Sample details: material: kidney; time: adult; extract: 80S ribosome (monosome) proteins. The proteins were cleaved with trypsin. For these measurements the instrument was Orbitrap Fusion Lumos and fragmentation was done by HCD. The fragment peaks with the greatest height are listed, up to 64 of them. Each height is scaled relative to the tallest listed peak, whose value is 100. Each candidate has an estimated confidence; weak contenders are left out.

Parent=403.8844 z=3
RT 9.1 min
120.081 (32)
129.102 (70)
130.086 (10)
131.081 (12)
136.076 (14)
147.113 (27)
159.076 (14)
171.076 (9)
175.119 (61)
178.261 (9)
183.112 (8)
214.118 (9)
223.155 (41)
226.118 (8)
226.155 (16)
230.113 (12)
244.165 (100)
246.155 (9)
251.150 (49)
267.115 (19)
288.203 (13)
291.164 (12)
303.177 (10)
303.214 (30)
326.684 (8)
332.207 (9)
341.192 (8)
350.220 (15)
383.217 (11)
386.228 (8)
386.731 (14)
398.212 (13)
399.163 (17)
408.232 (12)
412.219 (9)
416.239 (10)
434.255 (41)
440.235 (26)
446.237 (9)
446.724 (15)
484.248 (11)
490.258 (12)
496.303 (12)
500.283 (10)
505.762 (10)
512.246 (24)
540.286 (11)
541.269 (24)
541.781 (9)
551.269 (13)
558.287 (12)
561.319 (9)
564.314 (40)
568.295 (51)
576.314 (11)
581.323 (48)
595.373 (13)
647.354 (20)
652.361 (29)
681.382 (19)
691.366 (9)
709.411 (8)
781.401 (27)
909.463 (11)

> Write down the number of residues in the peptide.
10 residues long.

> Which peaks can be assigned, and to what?
175.119 is y(1), 581.323 is y(4), 434.255 is y(3), 120.081 is F immonium, 303.214 is y(2), 652.361 is y(5), 781.401 is y(6), 541.269 is y(9) 2+, 446.724 is y(7)-NH3 2+, 398.212 is prec-NH3 3+, 558.287 is b(5), 291.164 is y(4) 2+, 540.286 is b(5)-H2O, 909.463 is y(7), 505.762 is y(8) 2+, 412.219 is b(4)-NH3, 326.684 is y(5) 2+, 183.112 is b(2)-NH3

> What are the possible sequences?
KATQEAFMKR (firm, 99%)